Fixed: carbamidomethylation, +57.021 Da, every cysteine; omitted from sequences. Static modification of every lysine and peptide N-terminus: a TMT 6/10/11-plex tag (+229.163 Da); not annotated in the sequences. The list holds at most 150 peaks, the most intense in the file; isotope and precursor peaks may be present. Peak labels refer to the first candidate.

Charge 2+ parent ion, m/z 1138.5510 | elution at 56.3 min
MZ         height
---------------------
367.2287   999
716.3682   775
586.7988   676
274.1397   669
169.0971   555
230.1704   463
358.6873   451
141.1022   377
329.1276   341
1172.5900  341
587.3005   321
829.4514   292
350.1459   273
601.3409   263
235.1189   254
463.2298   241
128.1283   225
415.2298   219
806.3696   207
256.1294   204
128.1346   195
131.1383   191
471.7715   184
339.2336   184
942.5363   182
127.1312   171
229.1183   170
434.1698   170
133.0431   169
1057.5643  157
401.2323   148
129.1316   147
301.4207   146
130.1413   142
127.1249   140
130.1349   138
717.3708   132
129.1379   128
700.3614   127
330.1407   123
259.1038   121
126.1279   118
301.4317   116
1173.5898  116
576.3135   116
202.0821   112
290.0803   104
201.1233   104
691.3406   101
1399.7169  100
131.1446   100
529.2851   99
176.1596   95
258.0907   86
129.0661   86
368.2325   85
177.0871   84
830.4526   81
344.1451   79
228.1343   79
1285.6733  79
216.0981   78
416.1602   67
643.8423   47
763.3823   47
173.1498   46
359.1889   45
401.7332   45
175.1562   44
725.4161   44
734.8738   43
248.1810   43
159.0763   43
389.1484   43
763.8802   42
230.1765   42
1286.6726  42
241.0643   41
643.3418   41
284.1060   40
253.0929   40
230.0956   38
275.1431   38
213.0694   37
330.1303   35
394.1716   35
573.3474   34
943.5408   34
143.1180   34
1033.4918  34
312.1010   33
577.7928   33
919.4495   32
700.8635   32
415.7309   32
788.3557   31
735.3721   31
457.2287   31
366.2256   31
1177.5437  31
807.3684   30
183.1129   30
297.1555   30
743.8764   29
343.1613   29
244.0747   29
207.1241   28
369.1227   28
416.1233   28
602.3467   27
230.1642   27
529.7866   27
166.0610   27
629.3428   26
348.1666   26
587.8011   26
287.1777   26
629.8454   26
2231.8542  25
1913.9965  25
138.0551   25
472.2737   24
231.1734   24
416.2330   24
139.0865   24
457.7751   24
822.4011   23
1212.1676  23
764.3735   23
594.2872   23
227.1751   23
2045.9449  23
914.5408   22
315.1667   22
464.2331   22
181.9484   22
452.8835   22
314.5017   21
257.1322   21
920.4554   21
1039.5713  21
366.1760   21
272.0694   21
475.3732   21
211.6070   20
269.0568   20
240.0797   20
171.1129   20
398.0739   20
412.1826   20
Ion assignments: b1 = 367.2287, b4 = 716.3682, y3 = 274.1397, intact tag = 230.1704, internal-CPA = 329.1276, b8 = 1172.5900, b5 = 829.4514, internal-PHD = 350.1459, b3 = 601.3409, internal-PHDI = 463.2298, tag reporter = 128.1283, y3-H2O = 256.1294, tag reporter = 128.1346, tag reporter = 131.1383, a1 = 339.2336, b6 = 942.5363, tag reporter = 127.1312, y4 = 434.1698, Imm-C(cam) = 133.0431, b7 = 1057.5643, tag reporter = 129.1316, tag reporter = 130.1413, tag reporter = 127.1249, tag reporter = 130.1349, b4 iso1 = 717.3708, tag reporter = 129.1379, b10^2 = 700.3614, internal-NSGA = 330.1407, internal-NSG = 259.1038, tag reporter = 126.1279, b8 iso1 = 1173.5898, internal-PHDII = 576.3135, internal-PHDIID = 691.3406, b10 = 1399.7169, tag reporter = 131.1446, b1 iso1 = 368.2325, y2 = 177.0871, b5 iso1 = 830.4526, internal-IDD = 344.1451, internal-GAV = 228.1343, b9 = 1285.6733, internal-SGA = 216.0981, y4-H2O = 416.1602, b9^2 iso1 = 643.8423, b12-H2O^2 = 763.3823, b11-H2O^2 = 734.8738, y2-H2O = 159.0763, internal-VEC = 389.1484, b12-H2O^2 iso1 = 763.8802, b9 iso1 = 1286.6726, b9^2 = 643.3418, y3 iso1 = 275.1431, internal-CPA iso1 = 330.1303, a3 = 573.3474, b6 iso1 = 943.5408, b10^2 iso1 = 700.8635, b11-H2O^2 iso1 = 735.3721, internal-DIID = 457.2287, internal-INS-H2O = 297.1555, b11^2 = 743.8764, internal-DIN = 343.1613, b3 iso1 = 602.3467, intact tag iso1 = 231.1734, a6 = 914.5408, internal-INS = 315.1667, internal-PHDI iso1 = 464.2331, y3-H2O iso1 = 257.1322, internal-HDI = 366.1760
Likeliest peptide: HPHDIIDDINSGAVECPAS (confidence 99%)
PTMs: only the fixed ones
Chemical formula: C93[13C]4H151N26[15N]O34S
Monoisotopic mass: 2275.0742 Da
Error: +5.8 ppm
Share of listed intensity explained: 61%
Species: Mus musculus
Measured neutral mass: 2275.087 Da
Order not shown by the fragments: P2-H3, G12-E15, A18-S19

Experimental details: Biological source: Mus musculus. Sample conditions: run type: fraction series; material: hippocampus; time: 12 months of age; extract: RIPA-insoluble fraction (8 M urea, 2% SDS); tmt mix: wild type and N40K transgenic; fraction: 25. Proteins were digested with trypsin. These are HCD spectra acquired on Q Exactive HF.